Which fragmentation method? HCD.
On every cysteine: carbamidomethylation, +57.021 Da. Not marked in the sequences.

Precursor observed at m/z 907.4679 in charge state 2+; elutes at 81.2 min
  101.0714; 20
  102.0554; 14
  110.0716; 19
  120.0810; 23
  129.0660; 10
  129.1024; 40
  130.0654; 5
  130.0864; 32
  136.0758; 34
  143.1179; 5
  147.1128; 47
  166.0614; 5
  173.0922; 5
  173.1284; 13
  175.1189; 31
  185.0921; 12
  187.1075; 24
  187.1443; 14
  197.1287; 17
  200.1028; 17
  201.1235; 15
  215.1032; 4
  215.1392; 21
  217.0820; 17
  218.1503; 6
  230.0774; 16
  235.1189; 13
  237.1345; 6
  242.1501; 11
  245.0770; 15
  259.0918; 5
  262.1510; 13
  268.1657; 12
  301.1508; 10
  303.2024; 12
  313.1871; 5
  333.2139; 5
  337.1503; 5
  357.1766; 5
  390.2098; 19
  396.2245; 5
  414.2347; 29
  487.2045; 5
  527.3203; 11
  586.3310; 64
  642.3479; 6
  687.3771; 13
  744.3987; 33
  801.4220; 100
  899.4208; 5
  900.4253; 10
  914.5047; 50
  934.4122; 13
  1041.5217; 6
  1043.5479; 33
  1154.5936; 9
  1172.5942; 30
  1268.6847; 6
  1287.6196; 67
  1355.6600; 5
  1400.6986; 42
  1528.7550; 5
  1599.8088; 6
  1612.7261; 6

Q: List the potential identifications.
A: LTAQLDEELGGTPVQSR [0.99]

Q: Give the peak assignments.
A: 101.0714 -> immonium Q, 102.0554 -> immonium E, 173.0922 -> int TA, 175.1189 -> y1, 187.1443 -> a2, 197.1287 -> b2-H2O, 200.1028 -> int AQ, 215.1392 -> b2, 217.0820 -> int DE-CO, 242.1501 -> int QL, 245.0770 -> int DE, 259.0918 -> int EE, 262.1510 -> y2, 268.1657 -> b3-H2O, 301.1508 -> int TAQ, 313.1871 -> int AQL, 357.1766 -> int QLD, 390.2098 -> y3, 396.2245 -> b4-H2O, 414.2347 -> b4, 487.2045 -> int LDEE, 527.3203 -> b5, 586.3310 -> y5, 642.3479 -> b6, 687.3771 -> y6, 744.3987 -> y7, 801.4220 -> y8, 900.4253 -> b8, 914.5047 -> y9, 1043.5479 -> y10, 1172.5942 -> y11, 1287.6196 -> y12, 1400.6986 -> y13, 1528.7550 -> y14, 1599.8088 -> y15

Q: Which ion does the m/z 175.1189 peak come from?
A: That peak, m/z 175.1189, is y1: the last residue (R), charge 1+.

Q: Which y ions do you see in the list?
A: y1, y2, y3, y5, y6, y7, y8, y9, y10, y11, y12, y13, y14 and y15.

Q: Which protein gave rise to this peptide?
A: Gelsolin (GSN, P06396), residues 509 to 525.